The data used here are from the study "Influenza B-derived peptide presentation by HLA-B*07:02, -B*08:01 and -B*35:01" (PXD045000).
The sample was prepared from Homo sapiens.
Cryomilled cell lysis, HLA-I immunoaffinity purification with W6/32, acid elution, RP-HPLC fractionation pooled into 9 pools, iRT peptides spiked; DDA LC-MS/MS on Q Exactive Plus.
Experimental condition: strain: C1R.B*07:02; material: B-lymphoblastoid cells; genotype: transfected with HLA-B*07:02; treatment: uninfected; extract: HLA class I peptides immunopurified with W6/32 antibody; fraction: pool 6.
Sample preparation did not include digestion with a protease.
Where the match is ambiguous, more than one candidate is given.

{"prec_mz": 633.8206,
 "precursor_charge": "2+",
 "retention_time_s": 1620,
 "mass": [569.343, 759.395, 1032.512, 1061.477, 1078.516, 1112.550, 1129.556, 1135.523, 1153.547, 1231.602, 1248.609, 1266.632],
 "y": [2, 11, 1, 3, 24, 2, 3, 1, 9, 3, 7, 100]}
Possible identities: {"HPRRPDGFDGL": "confident"}
Modified residues: none | Elemental formula: C55H83N19O16 | Calculated mass: 1265.6265 Da | Precursor mass error: +0.1 ppm | Backbone bonds with an ion: 5 of 10 | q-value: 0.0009 | Protein: Mitochondrial outer membrane protein SLC25A46 (SLC25A46, Q96AG3) | Protein positions: 2-12 | Neutral mass: 1265.627 Da
Peak assignments: 1032.512 = y9; 1129.556 = y10; 759.395 = b6; 1078.516 = b9; 1135.523 = b10; 1112.550 = y10-NH3; 1061.477 = b9-NH3